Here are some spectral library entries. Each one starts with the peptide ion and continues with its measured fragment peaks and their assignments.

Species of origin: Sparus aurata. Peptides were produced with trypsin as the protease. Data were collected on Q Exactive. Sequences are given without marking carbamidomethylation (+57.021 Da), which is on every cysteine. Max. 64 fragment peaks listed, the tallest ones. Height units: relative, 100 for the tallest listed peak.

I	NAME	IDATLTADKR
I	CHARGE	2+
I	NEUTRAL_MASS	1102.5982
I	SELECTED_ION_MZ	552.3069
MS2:
875.492,4 [y8]; 804.453,5 [y7]; 786.409,11; 703.405,7 [y6]; 674.380,7; 671.382,10; 658.332,4; 614.361,100; 596.349,10; 590.326,14 [y5];
561.298,6; 517.308,12; 495.763,4 [y9++]; 470.151,5; 456.256,7; 452.140,6; 443.260,4; 433.240,5; 424.145,5; 416.261,11;
406.135,8; 383.190,4 [b4-H2O]; 362.203,4; 355.124,13; 337.114,7; 309.119,10; 307.684,12; 303.213,19 [y2]; 303.177,14; 302.098,4;
298.102,15; 288.119,4 [int(DAT)]; 284.087,6; 270.107,10 [int(DAT-H2O)]; 244.164,4; 237.134,6; 229.118,16 [b2]; 217.082,4; 209.139,7; 201.123,22 [a2];
200.102,5; 199.180,4; 199.107,5; 187.107,6; 187.071,27; 183.113,10; 181.060,5; 175.119,27 [y1]; 173.128,28; 169.097,4;
169.060,17; 159.076,6; 147.113,9; 141.066,8; 130.086,4; 130.050,12; 129.102,9; 110.072,14; 102.055,31; 101.071,9;
88.040,5 [immonium D]; 86.097,52 [immonium L/I]; 84.081,11 [immonium K-NH3]; 84.045,21
END
Confidence: 99%

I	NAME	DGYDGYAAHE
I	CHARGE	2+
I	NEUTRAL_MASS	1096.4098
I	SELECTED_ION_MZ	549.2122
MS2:
1137.894,2; 1097.546,3; 1078.738,3; 925.458,5; 914.505,2; 865.735,3; 786.221,4; 778.392,7; 762.306,11 [y7]; 677.343,9;
647.277,8 [y6]; 615.253,3; 534.729,2; 533.292,2; 472.175,2; 442.239,3; 432.243,3; 427.193,6 [y4]; 357.140,2; 356.155,5 [y3];
336.118,7 [b3]; 318.182,3; 303.202,5; 290.112,9; 285.119,26 [y2]; 283.041,2; 273.159,4; 270.097,2; 267.110,2 [y2-H2O]; 262.129,2;
249.123,3; 231.097,2; 221.128,5; 221.092,3 [int(GY)]; 220.686,2; 209.103,5 [int(AH)]; 204.134,8; 196.552,3; 193.097,6 [int(GY-CO)]; 178.401,2;
176.107,6; 173.056,4 [b2]; 171.113,13; 166.414,2; 155.859,2; 145.061,5 [a2]; 143.710,2; 143.118,18; 136.076,100 [immonium Y]; 132.789,2;
129.102,4; 127.050,2; 120.081,38; 119.049,3; 110.072,22 [immonium H]; 104.053,2; 102.055,3 [immonium E]; 101.071,3; 91.055,3; 88.040,7 [a1];
86.097,4; 85.040,3; 84.081,2; 84.045,5 [immonium E-H2O]
END
Confidence: 99%

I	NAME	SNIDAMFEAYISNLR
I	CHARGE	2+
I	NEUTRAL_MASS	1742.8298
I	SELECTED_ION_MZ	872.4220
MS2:
1429.667,44 [y12]; 1314.649,24 [y11]; 1243.613,42 [y10]; 1195.690,9; 1112.571,100 [y9]; 986.303,8; 965.502,46 [y8]; 930.490,9; 836.461,49 [y7]; 765.423,43 [y6];
740.351,8; 657.725,7; 627.988,7; 602.361,23 [y5]; 516.525,7; 501.231,10 [b5]; 489.277,17 [y4]; 484.203,10 [b5-NH3]; 483.219,9 [b5-H2O]; 466.193,9;
456.207,11; 338.538,6; 328.112,9; 309.179,7; 300.154,11 [int(IDA)]; 235.027,7; 229.118,10 [int(ID)]; 202.082,76 [b2]; 196.554,7; 175.119,14 [y1];
170.253,7; 157.061,9; 144.405,7; 124.916,7; 120.081,12 [immonium F]
END
Confidence: 99%